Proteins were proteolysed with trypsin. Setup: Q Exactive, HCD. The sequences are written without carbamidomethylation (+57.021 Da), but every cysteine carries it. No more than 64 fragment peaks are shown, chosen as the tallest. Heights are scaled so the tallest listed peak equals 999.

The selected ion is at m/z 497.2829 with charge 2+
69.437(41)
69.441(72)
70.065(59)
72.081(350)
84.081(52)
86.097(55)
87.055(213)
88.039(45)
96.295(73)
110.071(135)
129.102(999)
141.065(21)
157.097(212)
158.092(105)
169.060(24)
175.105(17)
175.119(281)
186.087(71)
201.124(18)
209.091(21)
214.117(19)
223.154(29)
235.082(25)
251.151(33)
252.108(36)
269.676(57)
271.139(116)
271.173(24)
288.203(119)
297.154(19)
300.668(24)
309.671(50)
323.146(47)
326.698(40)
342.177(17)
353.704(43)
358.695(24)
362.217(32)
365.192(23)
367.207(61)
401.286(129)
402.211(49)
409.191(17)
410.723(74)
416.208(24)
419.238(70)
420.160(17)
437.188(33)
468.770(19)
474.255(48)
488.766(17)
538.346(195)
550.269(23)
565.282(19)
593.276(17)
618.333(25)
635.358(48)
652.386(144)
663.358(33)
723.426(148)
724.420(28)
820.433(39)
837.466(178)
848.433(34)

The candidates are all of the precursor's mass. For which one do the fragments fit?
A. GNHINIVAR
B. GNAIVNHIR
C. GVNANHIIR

Selected: C, GVNANHIIR. b and y ion matches: 2 for A, 3 for B and 16 for C.

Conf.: secure
Matched peaks: y1 at 175.119, y2 at 288.203, y3 at 401.286, y4 at 538.346, y4^2 at 269.676, y5 at 652.386, y5^2 at 326.698, y6 at 723.426, y6^2 at 362.217, y7 at 837.466, y7^2 at 419.238, y8^2 at 468.770, b2 at 157.097, b3 at 271.139, b4 at 342.177, b6 at 593.276, y1-NH3 at 158.092, y2-NH3 at 271.173, y5-NH3 at 635.358, y6-NH3^2 at 353.704, y7-NH3 at 820.433, y7-NH3^2 at 410.723, a2 at 129.102, a6 at 565.282, precursor-NH3^2 at 488.766, NA internal at 186.087, VN internal at 214.117, HI-CO internal at 223.154, HI internal at 251.151, NH internal at 252.108, ANH internal at 323.146, NHI internal at 365.192, NANH internal at 437.188, imm V at 72.081, imm L/I at 86.097, imm N at 87.055, imm H at 110.071